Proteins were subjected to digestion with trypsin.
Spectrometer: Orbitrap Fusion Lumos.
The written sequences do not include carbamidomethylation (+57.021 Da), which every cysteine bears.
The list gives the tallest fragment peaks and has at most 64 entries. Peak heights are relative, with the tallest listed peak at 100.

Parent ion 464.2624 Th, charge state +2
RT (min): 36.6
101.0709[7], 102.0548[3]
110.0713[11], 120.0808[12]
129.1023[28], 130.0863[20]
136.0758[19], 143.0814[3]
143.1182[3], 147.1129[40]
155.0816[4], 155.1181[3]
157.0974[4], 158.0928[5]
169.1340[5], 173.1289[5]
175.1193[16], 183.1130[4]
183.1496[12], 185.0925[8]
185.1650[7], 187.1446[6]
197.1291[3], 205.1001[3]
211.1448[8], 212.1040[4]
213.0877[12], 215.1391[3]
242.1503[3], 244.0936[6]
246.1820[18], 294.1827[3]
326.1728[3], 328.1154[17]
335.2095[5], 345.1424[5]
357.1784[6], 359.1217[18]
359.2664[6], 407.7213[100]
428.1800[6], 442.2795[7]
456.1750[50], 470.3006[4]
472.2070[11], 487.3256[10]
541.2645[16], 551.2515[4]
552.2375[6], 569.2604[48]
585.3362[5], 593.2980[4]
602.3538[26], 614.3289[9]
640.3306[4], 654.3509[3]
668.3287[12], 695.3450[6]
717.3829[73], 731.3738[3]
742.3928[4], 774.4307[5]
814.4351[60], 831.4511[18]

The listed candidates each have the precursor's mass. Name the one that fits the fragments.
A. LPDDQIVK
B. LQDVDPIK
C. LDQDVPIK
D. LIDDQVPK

Answer: A (LPDDQIVK).

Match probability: 0.99
Explained peaks: {"immonium Q": 101.07, "y1-H2O": 129.10, "y1-NH3": 130.09, "y1": 147.11, "a2": 183.15, "int. PD-CO": 185.09, "b2": 211.14, "int. PD": 213.09, "int. QI": 242.15, "int. DQ": 244.09, "y2": 246.18, "b3": 326.17, "int. PDD": 328.12, "int. DQI": 357.18, "int. DDQ": 359.12, "y3": 359.27, "y7²⁺": 407.72, "int. PDDQ": 456.18, "y4-NH3": 470.30, "int. DDQI": 472.21, "y4": 487.33, "a5": 541.26, "b5-H2O": 551.25, "b5-NH3": 552.24, "b5": 569.26, "y5": 602.35, "int. PDDQIV": 668.33, "y6": 717.38, "y7": 814.44}